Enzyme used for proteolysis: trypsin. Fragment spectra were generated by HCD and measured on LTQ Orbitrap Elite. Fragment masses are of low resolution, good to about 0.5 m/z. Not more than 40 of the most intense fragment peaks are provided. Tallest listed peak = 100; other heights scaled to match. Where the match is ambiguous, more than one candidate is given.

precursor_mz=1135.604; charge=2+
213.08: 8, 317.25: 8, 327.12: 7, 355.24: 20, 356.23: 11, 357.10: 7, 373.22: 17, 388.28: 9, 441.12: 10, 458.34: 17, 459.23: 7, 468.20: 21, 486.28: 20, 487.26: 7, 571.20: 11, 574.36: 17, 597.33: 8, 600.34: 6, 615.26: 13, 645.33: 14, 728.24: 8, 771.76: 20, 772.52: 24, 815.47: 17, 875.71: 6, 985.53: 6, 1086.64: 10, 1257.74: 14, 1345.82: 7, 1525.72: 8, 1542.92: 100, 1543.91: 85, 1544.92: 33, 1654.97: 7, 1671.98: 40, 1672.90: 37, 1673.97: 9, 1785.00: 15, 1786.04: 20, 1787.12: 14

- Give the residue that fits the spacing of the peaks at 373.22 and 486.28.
  The observed gap, 113.06, agrees with the residue mass of leucine or isoleucine (L/I), 113.08.

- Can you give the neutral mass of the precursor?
  The value is 2269.193 Da, the product of (m/z − 1.00728) and 2.

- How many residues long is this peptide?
  24 residues.

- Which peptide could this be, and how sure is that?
  1. EGSVIIEPTSGNTGIGLASVAAAR [0.99]

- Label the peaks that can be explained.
  y3+ = 317.25, b4-H2O+ = 355.24, b4+ = 373.22, y4+ = 388.28, a5+ = 458.34, b5-H2O+ = 468.20, b5+ = 486.28, y6+ = 574.36, y7+ = 645.33, b7+ = 728.24, y17++ = 771.76, y9+ = 815.47, y12+ = 1086.64, y14+ = 1257.74, y17-NH3+ = 1525.72, y17+ = 1542.92, y17+ M+1 = 1543.91, y18-NH3+ = 1654.97, y18+ = 1671.98, y18+ M+1 = 1672.90, y19+ = 1785.00, y19+ M+1 = 1786.04

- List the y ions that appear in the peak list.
  y3, y4, y6, y7, y9, y12, y14, y17, y18 and y19.

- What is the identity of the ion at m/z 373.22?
  The signal at m/z 373.22 corresponds to b4+, namely the first 4 residues (EGSV), charge 1+.

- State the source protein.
  Cysteine synthase (Ccel_3186, B8I0F0, Ruminiclostridium cellulolyticum), residues 66 to 89.